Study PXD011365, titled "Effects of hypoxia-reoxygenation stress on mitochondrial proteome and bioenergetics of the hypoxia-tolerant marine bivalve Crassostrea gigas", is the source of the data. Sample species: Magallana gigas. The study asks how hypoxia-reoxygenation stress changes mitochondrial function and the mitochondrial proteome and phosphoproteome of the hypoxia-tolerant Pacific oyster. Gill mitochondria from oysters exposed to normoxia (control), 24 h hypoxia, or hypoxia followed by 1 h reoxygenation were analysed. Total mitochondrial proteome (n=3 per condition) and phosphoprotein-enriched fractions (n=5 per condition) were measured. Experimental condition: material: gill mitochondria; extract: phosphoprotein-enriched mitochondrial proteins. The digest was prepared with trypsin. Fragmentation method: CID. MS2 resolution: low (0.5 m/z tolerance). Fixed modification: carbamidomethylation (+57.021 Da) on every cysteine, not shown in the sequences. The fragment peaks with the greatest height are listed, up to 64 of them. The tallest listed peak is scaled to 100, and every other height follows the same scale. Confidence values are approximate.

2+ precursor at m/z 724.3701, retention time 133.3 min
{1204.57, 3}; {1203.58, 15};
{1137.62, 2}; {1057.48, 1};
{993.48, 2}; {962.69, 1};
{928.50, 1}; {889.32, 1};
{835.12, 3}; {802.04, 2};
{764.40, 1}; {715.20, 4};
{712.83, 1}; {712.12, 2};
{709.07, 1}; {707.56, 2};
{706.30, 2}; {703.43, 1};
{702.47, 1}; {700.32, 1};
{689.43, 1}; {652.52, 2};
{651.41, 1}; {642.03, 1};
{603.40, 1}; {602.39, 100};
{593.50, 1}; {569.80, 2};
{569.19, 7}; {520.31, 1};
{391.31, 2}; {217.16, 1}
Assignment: MIPINDLMEPFK - high
Elemental formula: C66H106N14O18S2
Precursor error: +0.4 ppm
Ion assignments:
602.39 → y10++
1203.58 → y10
569.19 → b5
715.20 → p-H2O++
1204.57 → y10 isotope
993.48 → y8
1137.62 → b10-NH3
928.50 → b8
520.31 → y4
1057.48 → b9